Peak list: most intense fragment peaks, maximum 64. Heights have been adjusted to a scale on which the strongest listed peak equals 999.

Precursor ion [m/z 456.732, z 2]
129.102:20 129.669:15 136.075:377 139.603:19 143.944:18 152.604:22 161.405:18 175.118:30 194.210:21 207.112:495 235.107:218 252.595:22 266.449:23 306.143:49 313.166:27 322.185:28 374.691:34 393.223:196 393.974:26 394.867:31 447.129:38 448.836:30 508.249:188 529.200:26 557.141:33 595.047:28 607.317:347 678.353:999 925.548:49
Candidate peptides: {"AYAVDAFR": "99%"}
Modifications: none
Calculated mass: 911.4501 Da
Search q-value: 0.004
Precursor neutral mass: 911.449 Da
Termini: one end was not made by the enzyme
Order not shown by the fragments: A1-Y2
Peak annotations: 175.12 = y1, 322.19 = y2, 393.22 = y3, 508.25 = y4, 607.32 = y5, 678.35 = y6, 235.11 = b2, 306.14 = b3, 207.11 = a2, 136.08 = imm Y

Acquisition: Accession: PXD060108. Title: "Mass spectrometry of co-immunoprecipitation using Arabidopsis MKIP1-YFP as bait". Biological source: Arabidopsis thaliana. The sample: strain: Col-0; extract: anti-YFP co-immunoprecipitate. Cleaved with trypsin. Instrument: Q Exactive. The peak lists were processed by MaxQuant, which moves fragments of known charge to their 1+ m/z.